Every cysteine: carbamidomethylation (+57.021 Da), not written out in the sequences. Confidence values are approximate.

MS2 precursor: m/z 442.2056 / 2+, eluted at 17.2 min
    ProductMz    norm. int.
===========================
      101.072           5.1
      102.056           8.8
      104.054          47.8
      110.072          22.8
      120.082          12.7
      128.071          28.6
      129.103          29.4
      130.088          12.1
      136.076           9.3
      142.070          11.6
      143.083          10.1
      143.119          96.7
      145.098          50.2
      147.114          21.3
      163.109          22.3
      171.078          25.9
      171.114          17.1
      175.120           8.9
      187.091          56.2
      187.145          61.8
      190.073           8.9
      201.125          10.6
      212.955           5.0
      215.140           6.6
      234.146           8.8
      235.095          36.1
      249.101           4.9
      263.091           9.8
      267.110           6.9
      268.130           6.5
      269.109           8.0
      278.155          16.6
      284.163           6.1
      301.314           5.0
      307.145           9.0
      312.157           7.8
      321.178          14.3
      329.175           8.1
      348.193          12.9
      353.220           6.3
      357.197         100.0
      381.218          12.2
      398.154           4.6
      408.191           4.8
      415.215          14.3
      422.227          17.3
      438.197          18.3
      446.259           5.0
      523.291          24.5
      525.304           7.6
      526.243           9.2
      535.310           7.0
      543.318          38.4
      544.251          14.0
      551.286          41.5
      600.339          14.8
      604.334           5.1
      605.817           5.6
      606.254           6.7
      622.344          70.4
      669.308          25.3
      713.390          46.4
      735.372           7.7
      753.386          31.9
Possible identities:
1) [Gln->pyro-Glu]-QDIEHMK [90%]
Modified residues: cyclisation to pyroglutamate on the N-terminus | Monoisotopic mass: 882.3906 Da | Error: +6.9 ppm | Protein's organism: Homo sapiens | Order not shown by the fragments: Q1-D2, I3-E4
Ion assignments: 101.072 Q immonium, 102.056 E immonium, 104.054 M immonium, 110.072 H immonium, 129.103 y(1)-H2O, 130.088 y(1)-NH3, 147.114 y(1), 278.155 y(2), 312.157 a(3), 329.175 y(5) 2+, 415.215 y(3), 526.243 y(4)-H2O, 606.254 b(5)
Likely also present: MMSLTSSK (2+, m/z 442.72): 234.146 y(2), 263.091 b(2), 321.178 y(3), 422.227 y(4), 535.310 y(5), 622.344 y(6), 753.386 y(7)

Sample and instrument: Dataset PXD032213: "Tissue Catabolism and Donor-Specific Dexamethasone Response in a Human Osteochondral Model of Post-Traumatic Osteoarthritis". The sample was obtained from Homo sapiens. Pooled culture medium (50 µL) and cartilage tissue digested with trypsin; nanoLC (EASY-nLC 1000, PepMap C18 25 cm) coupled to Q Exactive HF-X, DDA, label-free top-3 peptide quantification in Proteome Discoverer. Experimental condition: material: explant culture medium; clinical group: normal (Collins grade 0-1); treatment: mechanical injury + TNF-alpha/IL-6/sIL-6R; dose: 60% strain impact; 25 ng/mL TNF-alpha + 50 ng/mL IL-6 + 250 ng/mL sIL-6R; time: pooled medium days 3-21; medium: low-glucose phenol red-free DMEM. Digestion: trypsin. Instrument: Q Exactive HF-X, HCD.